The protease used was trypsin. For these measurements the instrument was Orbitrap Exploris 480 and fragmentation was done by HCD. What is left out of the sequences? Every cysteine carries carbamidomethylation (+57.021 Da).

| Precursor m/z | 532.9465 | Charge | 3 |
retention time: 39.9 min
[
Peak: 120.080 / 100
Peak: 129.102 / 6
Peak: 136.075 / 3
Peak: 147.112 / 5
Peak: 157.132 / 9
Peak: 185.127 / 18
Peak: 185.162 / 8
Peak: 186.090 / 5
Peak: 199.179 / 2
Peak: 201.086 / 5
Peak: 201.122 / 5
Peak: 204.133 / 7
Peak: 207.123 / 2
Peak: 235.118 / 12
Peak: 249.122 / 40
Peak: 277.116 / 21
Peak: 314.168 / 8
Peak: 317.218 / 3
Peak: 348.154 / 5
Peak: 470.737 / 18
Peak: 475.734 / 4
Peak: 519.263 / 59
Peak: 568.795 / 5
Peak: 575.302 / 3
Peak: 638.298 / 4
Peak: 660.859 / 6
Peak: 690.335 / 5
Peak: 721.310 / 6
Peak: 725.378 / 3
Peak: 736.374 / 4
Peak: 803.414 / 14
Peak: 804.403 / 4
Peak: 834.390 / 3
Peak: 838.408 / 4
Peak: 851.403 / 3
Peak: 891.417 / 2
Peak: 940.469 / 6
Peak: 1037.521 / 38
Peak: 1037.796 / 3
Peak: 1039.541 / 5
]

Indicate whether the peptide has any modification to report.
None.

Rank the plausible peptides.
- FEALVPHLDEELGK [very high]

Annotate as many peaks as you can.
- 120.080: immonium F
- 129.102: y1-18
- 147.112: y1
- 157.132: AL-28 internal
- 185.127: AL internal
- 201.086: EA internal
- 204.133: y2
- 207.123: PH-28 internal
- 235.118: PH internal
- 249.122: a2
- 277.116: b2
- 314.168: EAL internal
- 317.218: y3
- 348.154: b3
- 470.737: y8^2
- 519.263: y9^2
- 568.795: y10^2
- 575.302: y5
- 660.859: y12^2
- 690.335: y6
- 721.310: PHLDEE internal
- 725.378: y13^2
- 803.414: y7
- 940.469: y8
- 1037.521: y9

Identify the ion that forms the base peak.
The ion observed at m/z 120.080 is immonium F. It represents the immonium ion of phenylalanine.

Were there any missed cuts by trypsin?
None were missed.

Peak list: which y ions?
y1, y2, y3, y5, y6, y7, y8, y9, y10, y12 and y13.

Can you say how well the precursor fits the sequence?
The error is -1.2 ppm relative to the theoretical m/z of 532.9471.